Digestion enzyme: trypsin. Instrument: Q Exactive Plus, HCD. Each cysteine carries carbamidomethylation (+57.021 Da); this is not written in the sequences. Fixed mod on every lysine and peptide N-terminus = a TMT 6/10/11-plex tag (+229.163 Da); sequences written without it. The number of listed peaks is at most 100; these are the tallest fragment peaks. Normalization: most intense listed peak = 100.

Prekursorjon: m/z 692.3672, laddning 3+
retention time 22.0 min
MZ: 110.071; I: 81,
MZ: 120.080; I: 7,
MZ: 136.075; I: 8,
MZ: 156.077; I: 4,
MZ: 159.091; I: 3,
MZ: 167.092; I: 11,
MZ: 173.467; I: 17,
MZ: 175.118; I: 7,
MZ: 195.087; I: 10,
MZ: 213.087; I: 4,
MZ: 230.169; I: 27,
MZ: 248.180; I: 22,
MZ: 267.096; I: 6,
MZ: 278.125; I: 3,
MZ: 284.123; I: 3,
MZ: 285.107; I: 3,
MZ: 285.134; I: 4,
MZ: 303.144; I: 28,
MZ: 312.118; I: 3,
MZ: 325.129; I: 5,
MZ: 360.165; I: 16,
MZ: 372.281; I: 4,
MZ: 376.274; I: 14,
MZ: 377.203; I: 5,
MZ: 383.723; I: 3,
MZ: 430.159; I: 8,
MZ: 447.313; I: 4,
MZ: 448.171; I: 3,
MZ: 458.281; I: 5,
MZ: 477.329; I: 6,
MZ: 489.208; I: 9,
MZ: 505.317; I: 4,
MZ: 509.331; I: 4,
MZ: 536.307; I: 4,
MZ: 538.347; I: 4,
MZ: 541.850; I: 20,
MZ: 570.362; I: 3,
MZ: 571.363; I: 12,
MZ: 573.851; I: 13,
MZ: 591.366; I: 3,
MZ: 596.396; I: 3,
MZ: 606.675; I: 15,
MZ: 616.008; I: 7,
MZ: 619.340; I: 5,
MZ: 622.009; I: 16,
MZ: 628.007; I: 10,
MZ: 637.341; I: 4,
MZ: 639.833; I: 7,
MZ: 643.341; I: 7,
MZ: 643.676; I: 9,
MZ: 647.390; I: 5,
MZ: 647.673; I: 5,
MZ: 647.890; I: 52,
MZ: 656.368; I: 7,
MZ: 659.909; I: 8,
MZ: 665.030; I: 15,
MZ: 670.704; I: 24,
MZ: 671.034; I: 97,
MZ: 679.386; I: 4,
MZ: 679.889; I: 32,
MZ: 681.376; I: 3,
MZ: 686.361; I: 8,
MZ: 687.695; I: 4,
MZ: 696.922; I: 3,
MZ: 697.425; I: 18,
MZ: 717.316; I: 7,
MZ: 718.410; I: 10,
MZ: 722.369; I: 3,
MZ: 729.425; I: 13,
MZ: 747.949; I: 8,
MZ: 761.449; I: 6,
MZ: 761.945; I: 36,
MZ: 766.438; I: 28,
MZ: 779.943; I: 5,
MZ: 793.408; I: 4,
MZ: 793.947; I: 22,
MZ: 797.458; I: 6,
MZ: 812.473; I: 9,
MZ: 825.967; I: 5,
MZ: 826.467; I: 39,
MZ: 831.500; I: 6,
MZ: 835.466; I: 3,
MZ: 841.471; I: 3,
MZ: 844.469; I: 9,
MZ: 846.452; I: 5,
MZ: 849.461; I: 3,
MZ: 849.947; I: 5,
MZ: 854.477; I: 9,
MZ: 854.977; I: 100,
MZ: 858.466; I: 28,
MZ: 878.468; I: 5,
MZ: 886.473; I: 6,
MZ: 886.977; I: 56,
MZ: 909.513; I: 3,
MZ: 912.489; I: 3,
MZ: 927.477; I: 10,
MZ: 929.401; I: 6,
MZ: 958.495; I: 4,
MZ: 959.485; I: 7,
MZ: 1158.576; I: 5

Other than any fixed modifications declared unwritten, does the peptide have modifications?
Yes, the peptide bears oxidation on M1.

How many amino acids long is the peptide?
14 amino acid residues.

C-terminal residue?
Phenylalanine, written F.

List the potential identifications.
M[Oxidation]LGIKEPDVEEGHF
Assignment confidence: very high, 99%

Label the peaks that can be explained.
110.071 imm(H), 120.080 imm(F), 230.169 tag ion, 285.134 y2-H2O, 303.144 y2, 360.165 y3, 377.203 b1, 489.208 y4, 509.331 b5(2+), 573.851 b6(2+), 596.396 b4-CH4SO, 671.034 p-CH4SO(3+), 679.889 b8(2+), 686.361 p-H2O(3+), 717.316 y6, 729.425 b9(2+), 793.408 y12(2+), 793.947 b10(2+), 849.461 b11-H2O(2+), 849.947 y13(2+), 858.466 b11(2+), 878.468 b12-NH3(2+), 886.977 b12(2+), 929.401 y8

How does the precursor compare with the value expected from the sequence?
Compared with the calculated m/z (692.3676), the error amounts to -0.6 ppm.